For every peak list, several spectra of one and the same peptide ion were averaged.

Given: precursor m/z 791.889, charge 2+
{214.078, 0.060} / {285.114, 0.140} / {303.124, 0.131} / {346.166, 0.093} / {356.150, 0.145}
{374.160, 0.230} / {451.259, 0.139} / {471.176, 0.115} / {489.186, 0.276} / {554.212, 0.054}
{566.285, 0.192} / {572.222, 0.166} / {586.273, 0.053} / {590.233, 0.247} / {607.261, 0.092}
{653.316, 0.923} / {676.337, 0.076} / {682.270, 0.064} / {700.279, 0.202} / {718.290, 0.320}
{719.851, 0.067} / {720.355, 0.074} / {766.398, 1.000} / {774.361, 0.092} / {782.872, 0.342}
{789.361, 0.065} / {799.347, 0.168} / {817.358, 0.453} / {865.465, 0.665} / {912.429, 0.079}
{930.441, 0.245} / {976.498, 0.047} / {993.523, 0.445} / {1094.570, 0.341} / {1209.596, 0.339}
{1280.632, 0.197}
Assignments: 214.08: b3-18, 285.11: b4-18, 303.12: b4, 346.17: a5, 356.15: b5-18, 374.16: b5, 451.26: y3, 471.18: b6-18, 489.19: b6, 566.29: y4, 572.22: b7-18, 590.23: b7, 653.32: y5, 676.34: y12(2+), 700.28: b8-18, 718.29: b8, 719.85: y13(2+), 720.36: y13(2+) 13C, 766.40: y6, 782.87: precursor-18(2+), 789.36: a9, 799.35: b9-18, 817.36: b9, 865.47: y7, 912.43: b10-18, 930.44: b10, 976.50: y8-17, 993.52: y8, 1094.57: y9, 1209.60: y10, 1280.63: y11
Candidate: SGSAADTQVISDYIR
Chance of being right: 99%
Modified residues: none
Chemical formula: C66H107N19O26
Intensity explained: 96%
Cleavages seen: 11 of 14

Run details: The sample is from Zea mays. The experiment used CID for fragmentation.